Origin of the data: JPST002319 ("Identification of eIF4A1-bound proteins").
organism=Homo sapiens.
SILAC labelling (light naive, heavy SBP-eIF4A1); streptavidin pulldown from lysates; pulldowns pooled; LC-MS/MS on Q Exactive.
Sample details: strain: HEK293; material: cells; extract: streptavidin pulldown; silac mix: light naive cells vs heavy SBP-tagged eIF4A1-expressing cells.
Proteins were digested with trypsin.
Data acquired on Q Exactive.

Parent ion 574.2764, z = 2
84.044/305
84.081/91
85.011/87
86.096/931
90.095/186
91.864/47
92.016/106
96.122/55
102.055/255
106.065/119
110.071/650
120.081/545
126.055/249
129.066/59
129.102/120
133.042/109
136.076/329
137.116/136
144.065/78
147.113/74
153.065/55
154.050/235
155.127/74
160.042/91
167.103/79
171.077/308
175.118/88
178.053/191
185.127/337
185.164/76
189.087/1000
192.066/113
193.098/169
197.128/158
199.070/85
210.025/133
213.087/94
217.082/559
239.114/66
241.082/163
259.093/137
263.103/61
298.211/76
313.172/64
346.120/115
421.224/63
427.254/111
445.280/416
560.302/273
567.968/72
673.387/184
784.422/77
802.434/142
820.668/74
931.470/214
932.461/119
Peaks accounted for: 185.127 = y1 +R[Label:13C(6)15N(4)] | 298.211 = y2 +L | 445.280 = y3 +F | 560.302 = y4 +D | 673.387 = y5 +I | 802.434 = y6 +E | 931.470 = y7 +E | 217.082 = b2 +SE | 346.120 = b3 +E | 784.422 = y6-H2O | 199.070 = b2-H2O | 189.087 = a2 | 241.082 = int(EE-H2O) | 259.093 = int(EE) | 263.103 = int(DF) | 84.044 = imm E-H2O | 86.096 = imm L/I | 102.055 = imm E | 120.081 = imm F
Ranked matches:
  SEEEIDFLR[Label:13C(6)15N(4)] [near certain]
Chemical formula: C43[13C]6H76N8[15N]4O19 | Theoretical neutral mass: 1146.5432 Da | Error: -4.3 ppm | Bond coverage: 7 of 8 | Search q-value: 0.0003 | Organism: Homo sapiens | Measured neutral mass: 1146.538 Da | Stretches of unproven order: S1-E2